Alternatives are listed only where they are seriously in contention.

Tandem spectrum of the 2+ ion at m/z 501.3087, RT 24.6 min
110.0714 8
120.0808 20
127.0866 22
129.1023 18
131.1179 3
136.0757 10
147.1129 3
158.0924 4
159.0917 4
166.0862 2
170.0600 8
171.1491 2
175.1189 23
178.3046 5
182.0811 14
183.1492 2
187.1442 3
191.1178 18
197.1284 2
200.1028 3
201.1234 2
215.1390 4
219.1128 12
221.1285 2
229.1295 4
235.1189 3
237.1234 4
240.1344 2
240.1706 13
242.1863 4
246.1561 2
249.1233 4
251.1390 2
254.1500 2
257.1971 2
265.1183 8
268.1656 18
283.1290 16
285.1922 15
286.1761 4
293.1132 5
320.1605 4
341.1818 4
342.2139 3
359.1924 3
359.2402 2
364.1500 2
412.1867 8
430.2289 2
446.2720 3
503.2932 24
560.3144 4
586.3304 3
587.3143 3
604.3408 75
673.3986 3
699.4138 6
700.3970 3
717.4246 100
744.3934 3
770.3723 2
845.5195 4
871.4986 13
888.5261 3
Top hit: LK(+43.01)ITGSLAR (highly likely, 85%)
Chemical formula: C43H80N14O13; Calculated mass: 1000.6029 Da; Intensity explained: 55%; Bond coverage: 8 of 8; Source protein: 40S ribosomal protein S25 (O3P69_004598, A0AAW0UCQ0); Location: 75-83; Measured neutral mass: 1000.603 Da; Order not fixed by the main ion series: none
Annotation:
- 175.1189: y(1)
- 246.1561: y(2)
- 359.2402: y(3)
- 446.2720: y(4)
- 503.2932: y(5)
- 604.3408: y(6)
- 717.4246: y(7)
- 888.5261: y(8)
- 285.1922: b(2)
- 158.0924: y(1)-17
- 229.1295: y(2)-17
- 342.2139: y(3)-17
- 586.3304: y(6)-18
- 587.3143: y(6)-17
- 699.4138: y(7)-18
- 700.3970: y(7)-17
- 871.4986: y(8)-17
- 268.1656: b(2)-17
- 257.1971: a(2)
- 187.1442: IT-28 internal
- 197.1284: IT-18 internal
- 201.1234: SL internal
- 215.1390: IT internal
- 359.1924: ITGS internal

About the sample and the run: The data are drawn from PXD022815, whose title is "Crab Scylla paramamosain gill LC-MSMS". The sample under study is from Scylla paramamosain. Protease used: trypsin. Spectra were recorded on Orbitrap Fusion Lumos using HCD fragmentation.